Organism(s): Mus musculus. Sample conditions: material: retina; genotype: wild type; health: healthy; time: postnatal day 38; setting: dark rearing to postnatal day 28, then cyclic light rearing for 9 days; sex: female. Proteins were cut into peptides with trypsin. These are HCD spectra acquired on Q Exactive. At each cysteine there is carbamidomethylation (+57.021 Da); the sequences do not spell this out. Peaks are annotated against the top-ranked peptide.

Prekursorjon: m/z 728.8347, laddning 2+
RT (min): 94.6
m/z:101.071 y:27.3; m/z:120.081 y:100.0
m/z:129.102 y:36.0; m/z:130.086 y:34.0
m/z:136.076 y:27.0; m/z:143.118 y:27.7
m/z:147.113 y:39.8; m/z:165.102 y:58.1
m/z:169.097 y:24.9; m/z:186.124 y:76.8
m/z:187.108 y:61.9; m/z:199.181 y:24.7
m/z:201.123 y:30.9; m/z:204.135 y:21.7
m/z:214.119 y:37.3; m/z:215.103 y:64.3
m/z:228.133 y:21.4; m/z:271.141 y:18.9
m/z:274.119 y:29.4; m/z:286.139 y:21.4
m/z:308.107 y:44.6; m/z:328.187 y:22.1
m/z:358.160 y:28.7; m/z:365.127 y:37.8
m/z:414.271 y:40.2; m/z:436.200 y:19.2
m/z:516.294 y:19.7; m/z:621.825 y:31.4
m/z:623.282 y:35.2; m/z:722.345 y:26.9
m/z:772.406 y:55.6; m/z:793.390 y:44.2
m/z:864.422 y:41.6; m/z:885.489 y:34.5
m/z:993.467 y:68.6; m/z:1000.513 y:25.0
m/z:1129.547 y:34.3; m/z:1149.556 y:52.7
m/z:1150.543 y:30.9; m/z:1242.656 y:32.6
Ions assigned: 623.28 y5, 722.35 y6, 793.39 y7, 864.42 y8, 993.47 y9, 1149.56 y11, 308.11 b2, 365.13 b3, 286.14 internal GVE, 120.08 immonium F
Candidates:
1. FCGVEAAVSEMTR - 0.99
Calculated mass: 1455.6486 Da | Mass error: +4.3 ppm | Matched intensity: 31% | Cleavages seen: 7 of 12 | Taxon: Mus musculus | Residues whose order the peaks leave open: F1-C2, S9-R13